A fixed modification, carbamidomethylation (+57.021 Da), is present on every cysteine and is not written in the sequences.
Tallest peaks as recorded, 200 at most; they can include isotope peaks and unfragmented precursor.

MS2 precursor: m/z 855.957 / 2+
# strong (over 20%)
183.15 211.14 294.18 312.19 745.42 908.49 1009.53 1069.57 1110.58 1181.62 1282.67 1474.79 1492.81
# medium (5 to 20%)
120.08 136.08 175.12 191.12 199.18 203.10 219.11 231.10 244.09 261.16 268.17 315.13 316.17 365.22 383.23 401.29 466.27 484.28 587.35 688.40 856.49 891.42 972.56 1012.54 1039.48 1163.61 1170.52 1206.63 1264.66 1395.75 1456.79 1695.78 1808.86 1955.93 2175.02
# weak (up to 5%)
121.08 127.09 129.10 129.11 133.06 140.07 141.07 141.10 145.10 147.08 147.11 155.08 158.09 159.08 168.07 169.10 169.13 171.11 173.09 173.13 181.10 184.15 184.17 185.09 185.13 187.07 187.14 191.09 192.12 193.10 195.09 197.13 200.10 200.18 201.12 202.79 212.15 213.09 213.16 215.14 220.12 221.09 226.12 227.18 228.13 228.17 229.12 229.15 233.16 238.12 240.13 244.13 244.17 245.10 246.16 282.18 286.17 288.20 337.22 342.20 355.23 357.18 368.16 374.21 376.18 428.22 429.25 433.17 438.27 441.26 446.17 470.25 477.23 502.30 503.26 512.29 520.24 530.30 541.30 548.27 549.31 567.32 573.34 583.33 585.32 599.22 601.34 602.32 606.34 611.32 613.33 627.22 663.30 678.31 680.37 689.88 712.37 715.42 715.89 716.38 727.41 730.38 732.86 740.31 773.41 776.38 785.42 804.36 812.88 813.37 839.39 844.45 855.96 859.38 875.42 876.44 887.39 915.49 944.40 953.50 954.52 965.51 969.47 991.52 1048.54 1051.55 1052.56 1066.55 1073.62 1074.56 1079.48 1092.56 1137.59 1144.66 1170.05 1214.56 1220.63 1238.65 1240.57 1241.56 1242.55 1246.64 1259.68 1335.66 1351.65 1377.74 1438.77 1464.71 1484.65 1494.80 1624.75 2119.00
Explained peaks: 175.12 -> y_1 | 288.20 -> y_2 | 587.35 -> y_5 | 688.40 -> y_6 | 745.42 -> y_7 | 908.49 -> y_8 | 1009.53 -> y_9 | 1110.58 -> y_10 | 1181.62 -> y_11 | 1282.67 -> y_12 | 1395.75 -> y_13 | 1492.81 -> y_14 | 219.11 -> b_2 | 316.17 -> b_3 | 429.25 -> b_4 | 530.30 -> b_5 | 601.34 -> b_6 | 158.09 -> y_1-NH3 | 727.41 -> y_7-H2O | 991.52 -> y_9-H2O | 1092.56 -> y_10-H2O | 1163.61 -> y_11-H2O | 1264.66 -> y_12-H2O | 1377.74 -> y_13-H2O | 1474.79 -> y_14-H2O | 773.41 -> y_15-H2O 2+ | 512.29 -> b_5-H2O | 583.33 -> b_6-H2O | 785.42 -> b_8-H2O | 191.12 -> a_2 | 502.30 -> a_5 | 573.34 -> a_6 | 855.96 -> precursor 2+ | 141.07 -> GT-H2O internal | 141.10 -> AP-CO internal | 145.10 -> TA-CO internal | 155.08 -> TA-H2O internal | 159.08 -> GT internal | 169.10 -> AP internal | 173.09 -> TA internal | 183.15 -> PL-CO internal | 185.09 -> TT-H2O internal | 187.07 -> GE internal | 187.14 -> LT-CO internal | 193.10 -> YG-CO internal | 197.13 -> LT-H2O internal | 199.18 -> LL-CO internal | 203.10 -> TT internal | 211.14 -> PL internal | 215.14 -> LT internal | 221.09 -> YG internal | 227.18 -> LL internal | 282.18 -> APL internal | 294.18 -> PLT-H2O internal | 312.19 -> PLT internal | 383.23 -> APLT internal | 484.28 -> PLTAT internal | 585.32 -> PLTATT internal | 120.08 -> F immonium | 136.08 -> Y immonium | 121.08 -> F immonium M+1 | 184.15 -> PL-CO internal M+1 | 192.12 -> a_2 M+1 | 200.18 -> LL-CO internal M+1 | 212.15 -> PL internal M+1 | 220.12 -> b_2 M+1
Best candidate: FAPLTATTYGTGELLR (0.99)
Modified residues: none | Share of listed intensity explained: 71% | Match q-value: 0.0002 | Source protein: Glycerate 2-kinase (garK, A0ABY3YVX4) | Protein's organism: Streptomyces rimosus | Measured neutral mass: 1709.899 Da

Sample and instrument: In terms of species, the sample is from Streptomyces rimosus subsp. rimosus. Conditions of this sample: material: cells. Protease used: trypsin. Acquisition was done on Q Exactive HF. The peak lists were processed by MaxQuant, which moves fragments of known charge to their 1+ m/z.